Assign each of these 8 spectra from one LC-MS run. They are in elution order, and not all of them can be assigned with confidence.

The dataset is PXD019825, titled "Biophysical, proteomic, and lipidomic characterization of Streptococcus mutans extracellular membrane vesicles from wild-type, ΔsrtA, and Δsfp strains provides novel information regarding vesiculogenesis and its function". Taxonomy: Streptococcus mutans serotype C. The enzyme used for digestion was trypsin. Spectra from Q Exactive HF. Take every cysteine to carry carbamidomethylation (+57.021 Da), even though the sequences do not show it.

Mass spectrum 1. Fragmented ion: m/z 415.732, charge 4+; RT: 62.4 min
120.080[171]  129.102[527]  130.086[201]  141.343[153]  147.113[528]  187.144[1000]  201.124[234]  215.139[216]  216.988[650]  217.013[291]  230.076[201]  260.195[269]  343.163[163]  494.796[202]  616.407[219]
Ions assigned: 147.113: y1+, 260.195: y2+, 187.144: y3++, 616.407: y6+, 129.102: y1-H2O+, 130.086: y1-NH3+, 230.076: int DN, 343.163: int NEV
Proposed peptide: LNIESKDNEVSGIIK as its M+1 isotope
Probability correct: 70%

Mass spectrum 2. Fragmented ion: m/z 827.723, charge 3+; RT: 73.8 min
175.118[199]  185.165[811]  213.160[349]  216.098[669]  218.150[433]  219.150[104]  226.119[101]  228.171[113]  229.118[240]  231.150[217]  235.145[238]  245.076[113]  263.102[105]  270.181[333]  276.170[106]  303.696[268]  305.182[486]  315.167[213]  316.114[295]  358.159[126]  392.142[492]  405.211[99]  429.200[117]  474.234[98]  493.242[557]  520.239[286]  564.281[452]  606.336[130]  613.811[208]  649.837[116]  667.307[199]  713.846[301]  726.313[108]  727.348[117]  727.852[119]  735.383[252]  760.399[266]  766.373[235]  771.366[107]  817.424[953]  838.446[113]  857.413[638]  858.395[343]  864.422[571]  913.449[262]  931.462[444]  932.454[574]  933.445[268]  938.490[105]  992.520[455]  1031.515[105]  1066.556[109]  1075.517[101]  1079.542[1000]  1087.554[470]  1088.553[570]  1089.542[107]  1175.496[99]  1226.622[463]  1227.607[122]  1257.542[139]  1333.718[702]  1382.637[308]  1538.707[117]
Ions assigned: 218.150: y2+, 305.182: y3+, 493.242: y5+, 564.281: y6+, 760.399: y8+, 817.424: y9+, 931.462: y10+, 1087.554: y12+, 727.348: y15++, 858.395: y17++, 276.170: b2+, 405.211: b3+, 520.239: b4+, 667.307: b5+, 766.373: b6+, 913.449: b7+, 1257.542: b10+, 726.313: b12++, 392.142: int FED, 727.852: y15++ isotope, 1088.553: y12+ isotope
Proposed peptide: KFEDFVFN[Deamidated]DNHGVNGPVAGMSAK
Probability correct: 60%
Runners-up: KFEDFVFNDN[Deamidated]HGVNGPVAGMSAK [35%]
The doubt is over which residue is modified.
Protein: Aldehyde-alcohol dehydrogenase (adhE, A0AAX1K2M4)
Organism: Streptococcus mutans

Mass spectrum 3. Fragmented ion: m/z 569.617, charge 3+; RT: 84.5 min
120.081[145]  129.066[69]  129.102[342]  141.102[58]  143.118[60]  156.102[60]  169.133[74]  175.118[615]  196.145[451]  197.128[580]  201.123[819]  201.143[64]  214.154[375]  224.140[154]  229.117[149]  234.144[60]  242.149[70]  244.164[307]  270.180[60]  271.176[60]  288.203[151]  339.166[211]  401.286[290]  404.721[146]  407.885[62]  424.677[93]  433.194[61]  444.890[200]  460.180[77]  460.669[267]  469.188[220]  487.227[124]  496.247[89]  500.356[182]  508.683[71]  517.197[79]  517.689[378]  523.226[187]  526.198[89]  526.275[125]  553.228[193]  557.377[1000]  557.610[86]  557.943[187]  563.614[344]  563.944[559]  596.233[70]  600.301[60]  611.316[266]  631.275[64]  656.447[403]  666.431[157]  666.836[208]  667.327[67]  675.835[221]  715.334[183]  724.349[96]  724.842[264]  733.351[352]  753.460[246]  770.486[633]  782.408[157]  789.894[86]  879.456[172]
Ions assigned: 175.118: y1+, 288.203: y2+, 401.286: y3+, 500.356: y4+, 557.377: y5+, 656.447: y6+, 770.486: y7+, 611.316: y12++, 675.835: y13++, 733.351: y14++, 789.894: y15++, 242.149: b2+, 271.176: y2-NH3+, 753.460: y7-NH3+, 666.836: y13-H2O++, 667.327: y13-NH3++, 724.349: y14-H2O++, 724.842: y14-NH3++, 224.140: b2-H2O+, 339.166: b3-H2O+, 469.188: b4-NH3+, 214.154: a2+, 563.614: p-H2O+++, 563.944: p-NH3+++, 129.066: int AG, 201.123: int LD-CO, 229.117: int LD, 270.180: int GVL
Proposed peptide: QLDEGIAGDNVGVLLR and a calcium ion in place of two protons (+37.947 Da), position not fixed by the fragments
Probability correct: 90%
Protein: Elongation factor Tu (tuf, P72483)
Organism: Streptococcus mutans

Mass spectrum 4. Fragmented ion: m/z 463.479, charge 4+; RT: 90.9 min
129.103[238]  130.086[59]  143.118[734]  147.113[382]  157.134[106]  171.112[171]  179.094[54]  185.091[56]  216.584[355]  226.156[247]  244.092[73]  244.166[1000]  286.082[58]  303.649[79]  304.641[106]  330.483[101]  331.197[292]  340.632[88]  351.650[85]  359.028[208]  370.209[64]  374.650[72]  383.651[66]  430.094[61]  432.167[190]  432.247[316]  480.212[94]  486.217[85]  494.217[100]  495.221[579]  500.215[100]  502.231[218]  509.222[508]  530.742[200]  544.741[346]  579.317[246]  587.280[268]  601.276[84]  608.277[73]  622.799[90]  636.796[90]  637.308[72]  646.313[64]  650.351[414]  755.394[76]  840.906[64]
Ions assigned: 147.113: y1+, 244.166: y2+, 331.197: y3+, 432.247: y4+, 579.317: y5+, 650.351: y6+, 840.906: y16++, 171.112: b2+, 509.222: b10++, 544.741: b11++, 601.276: b12++, 636.796: b13++, 129.103: y1-H2O+, 130.086: y1-NH3+, 226.156: y2-H2O+, 500.215: b10-H2O++, 143.118: a2+, 185.091: int SP
Proposed peptide: AVGDALDLSHALAFTSPK and a calcium ion in place of two protons (+37.947 Da), position not fixed by the fragments
Probability correct: 90%
Protein: L-lactate dehydrogenase (ldh, P26283)
Organism: Streptococcus mutans

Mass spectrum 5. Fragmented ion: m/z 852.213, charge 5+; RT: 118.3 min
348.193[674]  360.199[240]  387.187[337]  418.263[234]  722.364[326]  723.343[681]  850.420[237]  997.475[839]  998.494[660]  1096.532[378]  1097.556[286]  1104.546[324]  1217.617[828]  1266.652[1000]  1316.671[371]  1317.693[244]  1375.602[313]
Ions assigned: 418.263: y4+, 850.420: y8+, 997.475: y9+, 1096.532: y10+, 1266.652: y12+, 348.193: b3+, 387.187: int KEE
Proposed peptide: AYLAGASAQYESEVVYHNMKEEYDKLGIVFTDTDSALK as its M+1 isotope
Probability correct: 45%
Runners-up: AYLAGASAQYESEVVYHN[Deamidated]MKEEYDKLGIVFTDTDSALK [10%]
Either deamidation, or the instrument picked a heavier isotope.

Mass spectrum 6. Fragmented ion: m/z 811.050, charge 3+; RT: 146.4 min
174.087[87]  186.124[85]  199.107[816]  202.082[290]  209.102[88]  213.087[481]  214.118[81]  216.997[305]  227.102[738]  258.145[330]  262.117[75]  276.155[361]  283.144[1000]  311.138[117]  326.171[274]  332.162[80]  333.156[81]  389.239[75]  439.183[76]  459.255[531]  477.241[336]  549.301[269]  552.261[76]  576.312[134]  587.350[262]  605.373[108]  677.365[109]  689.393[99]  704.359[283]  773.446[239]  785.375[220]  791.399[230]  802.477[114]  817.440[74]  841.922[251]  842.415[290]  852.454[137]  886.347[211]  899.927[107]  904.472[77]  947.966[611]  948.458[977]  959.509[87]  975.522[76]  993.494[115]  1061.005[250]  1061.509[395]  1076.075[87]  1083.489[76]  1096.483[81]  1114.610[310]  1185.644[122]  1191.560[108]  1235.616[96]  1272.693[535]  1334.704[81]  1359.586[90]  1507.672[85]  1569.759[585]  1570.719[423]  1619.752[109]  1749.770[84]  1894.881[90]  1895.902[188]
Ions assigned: 276.155: y2+, 389.239: y3+, 704.359: y5+, 1061.509: y8+, 1359.586: y10+, 1569.759: y12+, 785.375: y12++, 841.922: y13++, 1894.881: y15+, 947.966: y15++, 1061.005: y17++, 311.138: b2+, 258.145: y2-H2O+, 283.144: a2+, 326.171: int PDL, 439.183: int PEPD
Proposed peptide: YFPEPDLPIFEIEDEWIEK + a sodium ion in place of a proton (+21.982 Da) (site open)
Probability correct: 90%
Protein: Aspartyl/glutamyl-tRNA(Asn/Gln) amidotransferase subunit B (gatB, Q8DSG6)
Organism: Streptococcus mutans

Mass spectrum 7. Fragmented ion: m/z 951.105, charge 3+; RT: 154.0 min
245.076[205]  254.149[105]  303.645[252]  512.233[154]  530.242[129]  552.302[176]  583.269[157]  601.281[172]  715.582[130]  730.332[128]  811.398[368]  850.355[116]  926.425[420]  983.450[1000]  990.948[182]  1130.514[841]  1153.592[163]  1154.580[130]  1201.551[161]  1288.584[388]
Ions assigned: 552.302: y4+, 811.398: y7+, 926.425: y8+, 983.450: y9+, 1130.514: y10+, 1201.551: y11+, 1288.584: y12+, 245.076: b2+, 530.242: b5+, 601.281: b6+, 512.233: b5-H2O+, 583.269: b6-H2O+, 730.332: b7-H2O+
Proposed peptide: EDLTAAFESASQEALSAFGN[Deamidated]GAMYLEK
Probability correct: 90%
Elemental formula: C124H187N29O46S
Protein: Biotin carboxylase (accC, Q8DSN9)
Organism: Streptococcus mutans

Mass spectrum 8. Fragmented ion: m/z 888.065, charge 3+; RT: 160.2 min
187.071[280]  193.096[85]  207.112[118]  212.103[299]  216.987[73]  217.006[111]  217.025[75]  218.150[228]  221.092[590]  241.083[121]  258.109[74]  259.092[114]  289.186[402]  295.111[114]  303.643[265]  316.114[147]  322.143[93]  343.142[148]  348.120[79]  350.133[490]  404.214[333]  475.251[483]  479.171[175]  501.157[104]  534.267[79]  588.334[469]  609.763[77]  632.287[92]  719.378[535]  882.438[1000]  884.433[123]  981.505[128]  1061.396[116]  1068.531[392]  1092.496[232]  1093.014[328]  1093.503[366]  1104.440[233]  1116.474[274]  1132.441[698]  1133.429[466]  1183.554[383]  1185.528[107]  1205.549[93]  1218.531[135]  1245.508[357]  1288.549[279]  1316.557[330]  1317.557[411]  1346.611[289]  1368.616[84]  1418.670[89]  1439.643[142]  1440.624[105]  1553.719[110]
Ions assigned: 218.150: y2+, 289.186: y3+, 404.214: y4+, 475.251: y5+, 588.334: y6+, 719.378: y7+, 882.438: y8+, 981.505: y9+, 1068.531: y10+, 1183.554: y11+, 1346.611: y12+, 221.092: b2+, 350.133: b3+, 501.157: b4+, 1061.396: b9+, 1132.441: b10+, 1245.508: b11+, 1316.557: b12+, 193.096: a2+, 322.143: a3+, 1104.440: a10+, 187.071: int GE, 212.103: int PN, 258.109: int ADA, 295.111: int YM, 343.142: int PNM, 632.287: int PNMFAA, 1317.557: b12+ isotope
Proposed peptide: YGEEPNMFAALAYDSVYMIADAAK with a sodium ion in place of a proton (+21.982 Da); the site is not settled
Probability correct: 90%
Protein: ABC transporter substrate-binding protein (IGS65_000420, A0AAX1K2I9)
Organism: Streptococcus mutans